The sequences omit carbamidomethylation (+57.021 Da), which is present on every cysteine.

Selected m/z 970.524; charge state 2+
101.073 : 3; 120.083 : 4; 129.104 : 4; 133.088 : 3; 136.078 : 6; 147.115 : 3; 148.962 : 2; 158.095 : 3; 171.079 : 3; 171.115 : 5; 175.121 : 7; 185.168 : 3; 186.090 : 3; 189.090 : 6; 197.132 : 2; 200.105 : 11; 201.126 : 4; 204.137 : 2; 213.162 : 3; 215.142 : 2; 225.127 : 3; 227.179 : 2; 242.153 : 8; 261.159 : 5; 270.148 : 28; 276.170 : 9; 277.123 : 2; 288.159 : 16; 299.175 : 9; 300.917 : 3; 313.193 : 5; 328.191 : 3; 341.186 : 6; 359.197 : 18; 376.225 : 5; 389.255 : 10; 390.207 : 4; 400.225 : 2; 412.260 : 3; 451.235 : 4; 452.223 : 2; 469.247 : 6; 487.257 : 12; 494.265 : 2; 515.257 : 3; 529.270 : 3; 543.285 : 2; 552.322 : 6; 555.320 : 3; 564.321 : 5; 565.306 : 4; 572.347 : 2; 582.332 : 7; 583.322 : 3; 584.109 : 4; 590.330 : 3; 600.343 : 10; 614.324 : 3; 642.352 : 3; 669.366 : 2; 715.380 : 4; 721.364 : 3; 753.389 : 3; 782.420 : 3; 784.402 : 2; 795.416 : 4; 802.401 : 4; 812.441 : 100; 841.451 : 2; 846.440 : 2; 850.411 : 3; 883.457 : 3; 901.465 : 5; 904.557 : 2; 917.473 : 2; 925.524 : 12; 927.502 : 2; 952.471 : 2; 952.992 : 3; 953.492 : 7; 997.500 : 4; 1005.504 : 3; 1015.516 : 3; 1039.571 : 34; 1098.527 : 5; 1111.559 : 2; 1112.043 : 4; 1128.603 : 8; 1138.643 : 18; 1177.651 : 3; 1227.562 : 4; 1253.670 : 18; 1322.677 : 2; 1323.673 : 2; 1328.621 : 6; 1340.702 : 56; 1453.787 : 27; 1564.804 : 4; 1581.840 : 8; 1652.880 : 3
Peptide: STVAQLSDVNIPYYITR
P(correct): 99%
Mods: none | Chemical formula: C87H138N22O28 | Intensity explained: 76% | Bonds covered: 15 of 16 | Protein: MurR/RpiR family transcriptional regulator (RAK27_07065, A0AAW9K598) | Neutral mass: 1939.033 Da | Residues the ladder does not order: S1-T2
Explained peaks: 175.121 is y1, 276.170 is y2, 389.255 is y3, 552.322 is y4, 715.380 is y5, 812.441 is y6, 925.524 is y7, 1039.571 is y8, 1138.643 is y9, 1253.670 is y10, 1340.702 is y11, 1453.787 is y12, 1581.840 is y13, 1652.880 is y14, 189.090 is b2, 288.159 is b3, 359.197 is b4, 487.257 is b5, 600.343 is b6, 802.401 is b8, 1015.516 is b10, 1128.603 is b11, 158.095 is y1-17, 795.416 is y6-17, 1323.673 is y11-17, 782.420 is y13-18(2+), 171.079 is b2-18, 270.148 is b3-18, 341.186 is b4-18, 469.247 is b5-18, 582.332 is b6-18, 583.322 is b6-17, 669.366 is b7-18, 883.457 is b9-18, 997.500 is b10-18, 572.347 is a6, 171.115 is internal VA, 197.132 is internal IT-18, 200.105 is internal AQ, 201.126 is internal TV, 215.142 is internal IT, 242.153 is internal QL, 299.175 is internal VAQ, 313.193 is internal AQL, 400.225 is internal TVAQ, 412.260 is internal VAQL, 101.073 is imm(Q), 136.078 is imm(Y)

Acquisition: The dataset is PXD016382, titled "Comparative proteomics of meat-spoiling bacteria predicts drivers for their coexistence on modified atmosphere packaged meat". Proteins were digested with trypsin. The mass spectrometer used was Q Exactive HF-X, with HCD as the fragmentation method.